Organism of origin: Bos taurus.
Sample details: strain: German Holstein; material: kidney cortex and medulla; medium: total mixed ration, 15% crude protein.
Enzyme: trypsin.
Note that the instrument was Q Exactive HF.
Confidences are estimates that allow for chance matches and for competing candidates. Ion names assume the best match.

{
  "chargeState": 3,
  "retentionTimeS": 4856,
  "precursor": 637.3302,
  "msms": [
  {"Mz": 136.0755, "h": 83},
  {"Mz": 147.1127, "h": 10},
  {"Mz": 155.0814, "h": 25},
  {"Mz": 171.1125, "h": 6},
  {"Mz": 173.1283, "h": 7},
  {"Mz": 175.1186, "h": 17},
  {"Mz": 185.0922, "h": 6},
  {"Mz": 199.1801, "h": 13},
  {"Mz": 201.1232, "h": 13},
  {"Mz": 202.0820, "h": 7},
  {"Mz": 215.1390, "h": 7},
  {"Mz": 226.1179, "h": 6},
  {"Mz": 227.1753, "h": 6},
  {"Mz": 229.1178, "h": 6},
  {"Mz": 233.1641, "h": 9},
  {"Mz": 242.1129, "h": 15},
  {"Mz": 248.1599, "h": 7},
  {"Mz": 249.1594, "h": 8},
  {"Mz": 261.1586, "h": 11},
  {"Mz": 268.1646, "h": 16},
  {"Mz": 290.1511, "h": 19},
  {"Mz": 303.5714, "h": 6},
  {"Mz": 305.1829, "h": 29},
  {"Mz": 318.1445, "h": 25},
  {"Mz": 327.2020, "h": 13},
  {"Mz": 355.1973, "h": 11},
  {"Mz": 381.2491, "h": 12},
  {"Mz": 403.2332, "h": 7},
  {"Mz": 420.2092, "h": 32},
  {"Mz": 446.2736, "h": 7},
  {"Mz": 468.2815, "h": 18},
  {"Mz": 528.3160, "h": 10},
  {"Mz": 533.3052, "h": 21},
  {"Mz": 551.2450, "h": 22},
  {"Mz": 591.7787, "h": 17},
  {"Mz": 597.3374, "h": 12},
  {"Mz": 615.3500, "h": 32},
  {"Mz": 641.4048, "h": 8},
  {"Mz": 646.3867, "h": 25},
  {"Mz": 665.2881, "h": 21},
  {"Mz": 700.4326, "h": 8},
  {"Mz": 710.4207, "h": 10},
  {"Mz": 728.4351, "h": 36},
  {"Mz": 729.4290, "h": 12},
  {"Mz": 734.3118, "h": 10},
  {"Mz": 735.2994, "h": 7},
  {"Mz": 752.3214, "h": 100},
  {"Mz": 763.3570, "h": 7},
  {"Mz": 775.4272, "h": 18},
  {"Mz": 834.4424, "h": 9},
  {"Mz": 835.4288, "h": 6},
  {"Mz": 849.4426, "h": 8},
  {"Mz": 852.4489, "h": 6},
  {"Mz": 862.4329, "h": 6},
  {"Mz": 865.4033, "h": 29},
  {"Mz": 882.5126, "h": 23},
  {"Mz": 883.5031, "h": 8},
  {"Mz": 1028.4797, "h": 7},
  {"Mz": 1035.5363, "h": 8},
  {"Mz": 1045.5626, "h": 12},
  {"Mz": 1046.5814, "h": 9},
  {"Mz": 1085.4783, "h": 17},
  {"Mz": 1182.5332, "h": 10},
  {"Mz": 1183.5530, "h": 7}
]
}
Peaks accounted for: 752.3214: y7 | 136.0755: imm(Y) | 728.4351: b7 | 615.3500: b6 | 420.2092: y4 | 305.1829: y3 | 865.4033: y8 | 318.1445: int PGY | 155.0814: int PG | 882.5126: b9 | 551.2450: y5 | 665.2881: y6 | 468.2815: b5 | 1085.4783: y10 | 591.7787: y11^2+ | 268.1646: int PGI | 242.1129: b3 | 201.1232: int IS | 199.1801: int II-CO | 327.2020: a4 | 1045.5626: b10 | 381.2491: int PGII | 597.3374: b6-H2O | 355.1973: b4 | 261.1586: int IF | 147.1127: y1 | 710.4207: b7-H2O | 528.3160: int PGIIF | 1182.5332: y11 | 734.3118: y7-H2O | 233.1641: int IF-CO | 641.4048: int PGIIFI | 248.1599: y2 | 1028.4797: y9 | 202.0820: int SN | 173.1283: int IS-CO | 735.2994: y7-NH3 | 227.1753: int II | 171.1125: int GI | 185.0922: b2
Matches: {"SPGIIFIPGYISNMN[+0.9840]GTK": "almost certain"}
Error: +1.7 ppm
Matched intensity: 76%
Bonds covered: 16 of 17
Protein match: Palmitoyl-protein thioesterase ABHD10, mitochondrial (ABHD10, Q5E9H9)
Organism: Bos taurus